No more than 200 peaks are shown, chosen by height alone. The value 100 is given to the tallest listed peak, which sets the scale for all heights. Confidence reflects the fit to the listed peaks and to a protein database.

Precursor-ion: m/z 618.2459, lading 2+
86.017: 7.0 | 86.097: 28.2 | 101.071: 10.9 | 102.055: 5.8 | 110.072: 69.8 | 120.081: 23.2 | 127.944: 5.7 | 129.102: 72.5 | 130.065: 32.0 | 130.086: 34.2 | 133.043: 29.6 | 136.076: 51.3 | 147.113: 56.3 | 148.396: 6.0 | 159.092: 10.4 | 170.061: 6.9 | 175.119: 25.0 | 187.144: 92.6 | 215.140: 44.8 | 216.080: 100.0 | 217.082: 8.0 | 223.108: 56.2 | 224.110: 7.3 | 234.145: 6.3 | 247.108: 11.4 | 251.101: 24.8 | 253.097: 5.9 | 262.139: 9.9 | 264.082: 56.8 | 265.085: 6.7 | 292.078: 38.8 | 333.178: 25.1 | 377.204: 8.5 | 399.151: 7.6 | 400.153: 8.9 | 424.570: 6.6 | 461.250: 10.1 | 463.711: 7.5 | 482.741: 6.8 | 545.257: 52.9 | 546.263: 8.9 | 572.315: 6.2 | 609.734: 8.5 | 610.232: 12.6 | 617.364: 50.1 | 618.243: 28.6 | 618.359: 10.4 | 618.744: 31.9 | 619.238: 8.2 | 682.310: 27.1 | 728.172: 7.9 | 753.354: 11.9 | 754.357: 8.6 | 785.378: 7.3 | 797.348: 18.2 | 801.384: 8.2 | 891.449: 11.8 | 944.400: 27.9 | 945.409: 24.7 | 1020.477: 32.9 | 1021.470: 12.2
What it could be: {"C(cam)MFDHPDADK": "high"}
Molecular formula: C51H74N14O18S2; Monoisotopic mass: 1234.4747 Da; Intensity explained: 47%; Bonds covered: 7 of 9; Protein match: Endoribonuclease Dicer (DICER1, Q9UPY3); Organism: Homo sapiens; Observed mass: 1234.477 Da; Order taken from the database: C1-M2, P6-D7
Annotation: 110.072 [imm(H)], 120.081 [imm(F)], 129.102 [y1-H2O], 130.086 [y1-NH3], 133.043 [a1], 147.113 [y1], 262.139 [y2], 264.082 [a2], 265.085 [a2 M+1], 292.078 [b2], 333.178 [y3], 399.151 [int PDAD], 463.711 [y8-H2O 2+], 545.257 [y5], 546.263 [y5 M+1], 609.734 [precursor-NH3 2+], 610.232 [precursor-NH3 2+ M+1], 618.243 [precursor 2+], 618.744 [precursor 2+ M+1], 682.310 [y6], 797.348 [y7], 944.400 [y8], 945.409 [y8 M+1]

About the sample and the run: Taxon: Homo sapiens. Sample conditions: material: peripheral blood mononuclear cell nuclear extract; treatment: none (nuclear proteome); extract: nuclear extract, FASP digest; method: label-free, SAX fractionation; fraction: SAX pH 6. Proteolysis: trypsin. For these spectra the fragmentation method was HCD.